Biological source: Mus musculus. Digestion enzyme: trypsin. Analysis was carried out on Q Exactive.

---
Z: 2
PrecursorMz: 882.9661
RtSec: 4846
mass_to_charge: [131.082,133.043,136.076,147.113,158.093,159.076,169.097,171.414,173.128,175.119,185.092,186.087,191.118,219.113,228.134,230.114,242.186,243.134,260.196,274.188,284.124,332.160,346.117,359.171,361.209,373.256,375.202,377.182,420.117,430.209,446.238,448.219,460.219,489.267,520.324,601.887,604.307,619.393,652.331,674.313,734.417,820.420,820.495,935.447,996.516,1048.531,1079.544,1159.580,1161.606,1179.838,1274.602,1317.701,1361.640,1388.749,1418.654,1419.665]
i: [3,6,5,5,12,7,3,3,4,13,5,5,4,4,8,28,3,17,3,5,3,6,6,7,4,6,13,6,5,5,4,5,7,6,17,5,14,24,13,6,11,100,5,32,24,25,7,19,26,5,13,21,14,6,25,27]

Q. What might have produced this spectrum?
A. SAAFAK[Formyl]ILDPAYQVDK - 90%

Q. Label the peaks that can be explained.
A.
147.113  y1
361.209  y3
489.267  y4
652.331  y5
820.420  y7
935.447  y8
1048.531  y9
1161.606  y10
1317.701  y11
1388.749  y12
159.076  b2
230.114  b3
377.182  b4
448.219  b5
604.307  b6
359.171  b4-H2O
430.209  b5-H2O
131.082  a2
169.097  int(PA)
191.118  int(AF-CO)
219.113  int(AF)
228.134  int(AK[Formyl])
284.124  int(DPA)
332.160  int(PAY)
375.202  int(FAK[Formyl])
446.238  int(AFAK[Formyl])
460.219  int(PAYQ)
674.313  int(PAYQVD)
136.076  Y immonium

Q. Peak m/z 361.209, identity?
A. mz=361.209; ion=y3; description=the last 3 residues (VDK), charge 1+

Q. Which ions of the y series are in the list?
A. y1, y3, y4, y5, y7, y8, y9, y10, y11 and y12.